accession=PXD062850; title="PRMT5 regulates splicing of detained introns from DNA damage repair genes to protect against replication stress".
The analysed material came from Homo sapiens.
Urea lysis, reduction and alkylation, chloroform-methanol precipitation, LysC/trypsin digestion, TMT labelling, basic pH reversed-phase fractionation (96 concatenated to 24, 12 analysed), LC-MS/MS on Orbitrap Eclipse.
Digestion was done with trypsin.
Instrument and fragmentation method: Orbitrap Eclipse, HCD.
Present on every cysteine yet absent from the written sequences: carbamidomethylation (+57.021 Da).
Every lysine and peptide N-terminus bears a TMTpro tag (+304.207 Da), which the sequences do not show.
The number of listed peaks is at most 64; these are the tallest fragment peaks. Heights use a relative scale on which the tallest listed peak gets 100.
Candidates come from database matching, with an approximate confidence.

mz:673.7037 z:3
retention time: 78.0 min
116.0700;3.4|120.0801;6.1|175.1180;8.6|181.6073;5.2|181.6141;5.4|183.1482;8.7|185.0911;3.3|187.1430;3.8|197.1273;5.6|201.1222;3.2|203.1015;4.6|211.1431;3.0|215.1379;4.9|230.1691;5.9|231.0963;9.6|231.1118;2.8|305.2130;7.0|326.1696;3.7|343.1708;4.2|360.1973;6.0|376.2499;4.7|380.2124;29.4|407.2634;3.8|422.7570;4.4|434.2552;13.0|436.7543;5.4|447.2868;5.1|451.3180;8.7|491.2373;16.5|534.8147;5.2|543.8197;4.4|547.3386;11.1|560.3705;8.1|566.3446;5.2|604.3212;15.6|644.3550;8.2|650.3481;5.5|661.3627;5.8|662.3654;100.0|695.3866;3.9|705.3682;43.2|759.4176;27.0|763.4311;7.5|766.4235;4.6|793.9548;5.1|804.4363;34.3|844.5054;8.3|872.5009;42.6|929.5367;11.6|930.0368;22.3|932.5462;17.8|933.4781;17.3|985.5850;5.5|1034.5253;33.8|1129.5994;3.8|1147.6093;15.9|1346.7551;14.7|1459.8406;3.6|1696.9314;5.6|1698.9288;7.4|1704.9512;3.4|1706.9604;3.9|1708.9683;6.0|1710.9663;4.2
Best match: ELDPILTEVTLMNAR
Estimated probability: 0.90
Chemical formula: C82[13C]7H152N20[15N]2O28S | Mass error: -7.4 ppm | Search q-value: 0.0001 | Source protein: Conserved oligomeric Golgi complex subunit 4 (COG4, Q9H9E3) | Protein positions: 351-365 | Taxon: Homo sapiens | Observed mass: 2018.089 Da | Order not fixed by the main ion series: N13-A14
Fragment assignments: 175.1180 (y1), 183.1482 (internal PI-CO), 187.1430 (internal LT-CO), 197.1273 (internal LT-H2O), 201.1222 (internal VT), 203.1015 (internal TE-CO), 211.1431 (internal PI), 215.1379 (internal LT), 231.0963 (internal TE), 305.2130 (tag ion), 326.1696 (internal LDP), 343.1708 (y3-NH3), 360.1973 (y3), 434.2552 (b1), 491.2373 (y4), 547.3386 (b2), 604.3212 (y5), 644.3550 (b3-H2O), 662.3654 (b3), 705.3682 (y6), 759.4176 (b4), 804.4363 (y7), 844.5054 (a5), 872.5009 (b5), 933.4781 (y8), 985.5850 (b6), 1034.5253 (y9), 1129.5994 (y10-H2O), 1147.6093 (y10)